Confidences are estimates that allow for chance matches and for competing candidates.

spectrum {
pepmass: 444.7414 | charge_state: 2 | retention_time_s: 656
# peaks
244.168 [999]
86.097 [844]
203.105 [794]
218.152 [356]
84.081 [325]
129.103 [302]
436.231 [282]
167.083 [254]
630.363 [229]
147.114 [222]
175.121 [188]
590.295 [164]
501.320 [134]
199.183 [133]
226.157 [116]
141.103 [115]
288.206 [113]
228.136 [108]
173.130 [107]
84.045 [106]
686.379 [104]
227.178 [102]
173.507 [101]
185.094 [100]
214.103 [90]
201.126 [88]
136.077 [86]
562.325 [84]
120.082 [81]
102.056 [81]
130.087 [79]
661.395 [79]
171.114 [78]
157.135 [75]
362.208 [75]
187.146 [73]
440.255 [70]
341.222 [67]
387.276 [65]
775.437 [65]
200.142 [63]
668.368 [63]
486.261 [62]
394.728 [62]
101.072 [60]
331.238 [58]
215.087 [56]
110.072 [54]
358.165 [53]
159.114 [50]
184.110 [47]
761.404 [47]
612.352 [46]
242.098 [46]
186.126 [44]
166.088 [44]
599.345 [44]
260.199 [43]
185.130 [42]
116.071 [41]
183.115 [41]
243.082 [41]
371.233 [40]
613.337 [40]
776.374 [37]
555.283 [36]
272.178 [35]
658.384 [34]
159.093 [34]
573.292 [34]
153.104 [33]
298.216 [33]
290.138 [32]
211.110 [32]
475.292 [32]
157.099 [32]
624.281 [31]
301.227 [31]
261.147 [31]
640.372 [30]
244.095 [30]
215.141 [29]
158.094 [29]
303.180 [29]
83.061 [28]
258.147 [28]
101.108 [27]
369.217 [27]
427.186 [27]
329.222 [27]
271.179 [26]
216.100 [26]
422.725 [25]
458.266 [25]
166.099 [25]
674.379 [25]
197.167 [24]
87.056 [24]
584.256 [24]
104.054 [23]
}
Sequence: KLEDLSPS
Assignment confidence: 90%
Could also be: none
Monoisotopic mass: 887.4600 Da | Error: +9.3 ppm | Explained intensity: 31% | Measured neutral mass: 887.468 Da
Fragment annotation:
* 203.105 = y2
* 290.138 = y3
* 371.233 = b3
* 486.261 = b4
* 599.345 = b5
* 686.379 = b6
* 185.094 = y2-H2O
* 668.368 = b6-H2O
* 101.108 = a1
* 458.266 = a4
* 658.384 = a6
* 436.231 = p-NH3 2+
* 358.165 = LED internal
* 84.045 = immonium E-H2O
* 84.081 = immonium K-NH3
* 86.097 = immonium L/I
* 102.056 = immonium E

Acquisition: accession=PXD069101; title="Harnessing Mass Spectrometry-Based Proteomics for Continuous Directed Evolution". The sample was taken from Saccharomyces cerevisiae. Enzyme used for proteolysis: trypsin. MS2 fragmentation method: HCD.